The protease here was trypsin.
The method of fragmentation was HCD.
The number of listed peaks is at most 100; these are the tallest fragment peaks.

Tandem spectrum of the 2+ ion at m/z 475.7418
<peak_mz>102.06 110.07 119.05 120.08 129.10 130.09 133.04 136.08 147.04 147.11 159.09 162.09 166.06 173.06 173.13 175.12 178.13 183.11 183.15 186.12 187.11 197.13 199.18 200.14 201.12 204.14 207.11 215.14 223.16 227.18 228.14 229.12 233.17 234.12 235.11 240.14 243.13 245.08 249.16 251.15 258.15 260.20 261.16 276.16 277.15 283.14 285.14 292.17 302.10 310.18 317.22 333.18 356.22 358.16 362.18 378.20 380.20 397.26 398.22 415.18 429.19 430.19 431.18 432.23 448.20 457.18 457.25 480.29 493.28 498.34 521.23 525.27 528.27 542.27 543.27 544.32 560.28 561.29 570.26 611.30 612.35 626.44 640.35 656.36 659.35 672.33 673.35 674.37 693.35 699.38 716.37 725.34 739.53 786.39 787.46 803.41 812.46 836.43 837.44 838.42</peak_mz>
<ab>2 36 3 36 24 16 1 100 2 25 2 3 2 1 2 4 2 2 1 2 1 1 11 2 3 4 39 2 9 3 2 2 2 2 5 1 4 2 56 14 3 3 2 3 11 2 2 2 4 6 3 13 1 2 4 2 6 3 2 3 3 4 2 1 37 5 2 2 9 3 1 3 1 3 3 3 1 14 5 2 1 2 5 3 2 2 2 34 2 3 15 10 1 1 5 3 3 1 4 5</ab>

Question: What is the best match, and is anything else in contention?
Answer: SFGDFHLK (prob. 0.99)

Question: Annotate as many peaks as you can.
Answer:
a2 207.11
immonium H 110.07
immonium F 120.08
y1 147.11
y1-18 129.10
y1-17 130.09
y6 716.37
b2 235.11
y2 260.20
y4 544.32
y3 397.26
y5 659.35
FHL internal 398.22
y7^2 432.23

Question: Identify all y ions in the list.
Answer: y1, y2, y3, y4, y5, y6 and y7.

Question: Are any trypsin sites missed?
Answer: None were missed.

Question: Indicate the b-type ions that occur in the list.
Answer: b2.

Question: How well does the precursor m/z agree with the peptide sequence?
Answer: The m/z calculates to 475.7402, so the error is +3.4 ppm.